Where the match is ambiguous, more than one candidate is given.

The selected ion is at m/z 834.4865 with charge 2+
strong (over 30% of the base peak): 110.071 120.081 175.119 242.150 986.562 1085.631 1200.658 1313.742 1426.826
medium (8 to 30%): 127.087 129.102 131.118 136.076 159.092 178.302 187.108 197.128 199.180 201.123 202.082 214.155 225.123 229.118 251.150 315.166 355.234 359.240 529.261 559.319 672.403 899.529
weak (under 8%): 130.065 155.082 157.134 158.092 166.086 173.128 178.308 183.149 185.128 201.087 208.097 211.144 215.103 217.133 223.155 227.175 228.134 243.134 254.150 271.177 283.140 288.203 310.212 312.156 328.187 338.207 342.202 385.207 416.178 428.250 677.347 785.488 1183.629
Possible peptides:
1. IQLIDVSNILAEAIR (confidence 99%)
Modified residues: none | Calculated monoisotopic mass: 1666.9618 Da | Precursor mass error: -2.0 ppm | Share of listed intensity explained: 68% | Organism: Scylla paramamosain | Precursor neutral mass: 1666.958 Da | Order taken from the database: I1-Q2, A11-E12
Ions assigned:
m/z 157.13: LA-28 internal
m/z 158.09: y1-17
m/z 175.12: y1
m/z 185.13: LA internal
m/z 187.11: VS internal
m/z 199.18: LI-28 internal
m/z 201.09: AE internal
m/z 201.12: ID-28 internal
m/z 202.08: SN internal
m/z 214.16: a2
m/z 215.10: DV internal
m/z 225.12: b2-17
m/z 227.18: LI internal
m/z 228.13: NI internal
m/z 229.12: ID internal
m/z 242.15: b2
m/z 271.18: y2-17
m/z 288.20: y2
m/z 315.17: SNI internal
m/z 328.19: IDV internal
m/z 338.21: b3-17
m/z 342.20: LID internal
m/z 355.23: b3
m/z 359.24: y3
m/z 385.21: LAEA internal
m/z 416.18: DVSN internal
m/z 428.25: SNIL internal
m/z 559.32: y5
m/z 672.40: y6
m/z 785.49: y7
m/z 899.53: y8
m/z 986.56: y9
m/z 1085.63: y10
m/z 1183.63: y11-17
m/z 1200.66: y11
m/z 1313.74: y12
m/z 1426.83: y13

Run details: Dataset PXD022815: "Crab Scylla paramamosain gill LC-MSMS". Species of origin: Scylla paramamosain. The peptides result from digestion with trypsin. Mass spectrometer Orbitrap Fusion Lumos, fragmentation HCD.